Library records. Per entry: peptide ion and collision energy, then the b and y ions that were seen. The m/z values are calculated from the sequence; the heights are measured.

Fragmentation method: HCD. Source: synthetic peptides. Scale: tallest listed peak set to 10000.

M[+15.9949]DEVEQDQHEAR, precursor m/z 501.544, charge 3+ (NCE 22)
175.119 : 131 y1; 246.156 : 660 y2; 256.632 : 424 y4++;
263.070 : 3726 b2; 320.662 : 1505 y5++; 375.199 : 419 y3;
378.175 : 938 y6++; 392.112 : 2612 b3; 442.204 : 2771 y7++;
491.181 : 1445 b4; 506.726 : 9902 y8++; 512.258 : 793 y4;
556.260 : 10000 y9++; 564.717 : 172 b9++; 620.223 : 529 b5;
620.781 : 7646 y10++; 629.238 : 501 b10++; 640.316 : 238 y5;
678.295 : 5151 y11++; 748.282 : 140 b6; 755.343 : 289 y6;
863.309 : 492 b7; 883.402 : 165 y7; 991.367 : 64 b8;
1012.444 : 106 y8

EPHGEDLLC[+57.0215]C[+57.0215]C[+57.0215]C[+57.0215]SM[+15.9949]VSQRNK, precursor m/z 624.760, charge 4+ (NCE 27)
147.113 : 329 y1; 261.156 : 228 y2; 389.672 : 406 b7++;
446.214 : 756 b8++; 482.530 : 581 y11+++; 526.229 : 291 b9++;
535.873 : 3132 y12+++; 563.261 : 1559 y9++; 573.568 : 626 y13+++;
632.347 : 651 y5; 643.276 : 2920 y10++; 665.253 : 535 b6;
723.291 : 6479 y11++; 731.416 : 229 y6; 778.337 : 5034 b7;
803.307 : 10000 y12++; 859.849 : 1151 y13++; 891.421 : 2155 b8

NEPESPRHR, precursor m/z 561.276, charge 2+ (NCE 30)
175.119 : 2859 y1; 244.093 : 929 b2; 283.169 : 98 y4++;
312.178 : 667 y2; 326.686 : 1714 y5++; 341.146 : 77 b3;
439.733 : 10000 y7++; 468.279 : 93 y3; 470.188 : 107 b4;
504.254 : 628 y8++; 565.332 : 240 y4; 652.364 : 335 y5;
810.374 : 509 b7; 878.459 : 1169 y7; 947.433 : 1771 b8

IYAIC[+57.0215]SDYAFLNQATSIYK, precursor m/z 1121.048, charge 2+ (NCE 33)
147.113 : 518 y1; 277.155 : 8125 b2; 310.176 : 1852 y2;
348.192 : 10000 b3; 423.260 : 451 y3; 461.276 : 718 b4;
510.292 : 1445 y4; 611.340 : 1459 y5; 621.307 : 177 b5;
682.377 : 1447 y6; 810.436 : 980 y7; 823.365 : 290 b7;
924.479 : 2378 y8; 986.429 : 86 b8; 1037.563 : 1932 y9;
1184.631 : 2025 y10; 1204.534 : 85 b10; 1255.668 : 1681 y11;
1418.731 : 807 y12; 1533.758 : 375 y13; 1620.790 : 517 y14;
1780.821 : 352 y15

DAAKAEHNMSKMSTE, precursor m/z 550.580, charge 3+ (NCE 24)
148.060 : 10000 y1; 187.071 : 2170 b2; 249.108 : 3198 y2;
258.108 : 634 b3; 362.175 : 4624 b7++; 419.196 : 8833 b8++;
484.716 : 2959 b9++; 532.729 : 932 y9++; 586.283 : 964 b6;
632.768 : 3774 y11++; 657.800 : 923 b12++; 682.308 : 4392 y6;
696.816 : 1830 y12++; 723.342 : 2754 b7; 732.334 : 6099 y13++;
751.840 : 3550 b14++; 813.348 : 2830 y7; 927.391 : 1725 y8

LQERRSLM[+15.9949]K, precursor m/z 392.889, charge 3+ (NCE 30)
147.113 : 3369 y1; 242.150 : 2952 b2; 294.148 : 328 y2;
342.201 : 1559 b5++; 371.193 : 1100 b3; 385.717 : 4370 b6++;
403.737 : 3115 y6++; 407.232 : 967 y3; 442.259 : 10000 b7++;
468.258 : 1361 y7++; 494.264 : 410 y4; 515.777 : 6328 b8++;
532.287 : 3181 y8++

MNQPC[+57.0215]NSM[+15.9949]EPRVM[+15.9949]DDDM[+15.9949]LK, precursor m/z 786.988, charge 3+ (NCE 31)
147.113 : 1637 y1; 246.091 : 7910 b2; 260.197 : 1144 y2;
374.149 : 4651 b3; 407.232 : 2150 y3; 522.259 : 1578 y4;
626.289 : 3218 y10++; 637.286 : 1528 y5; 690.810 : 559 y11++;
764.328 : 624 y12++; 807.844 : 1768 y13++; 864.865 : 1323 y14++;
919.352 : 460 b15++; 944.881 : 1571 y15++; 993.407 : 10000 y16++;
1251.571 : 839 y10

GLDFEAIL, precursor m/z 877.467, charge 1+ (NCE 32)
171.113 : 2634 b2; 245.186 : 978 y2; 286.140 : 10000 b3;
433.208 : 228 b4; 562.251 : 1715 b5; 633.288 : 3950 b6;
746.372 : 330 b7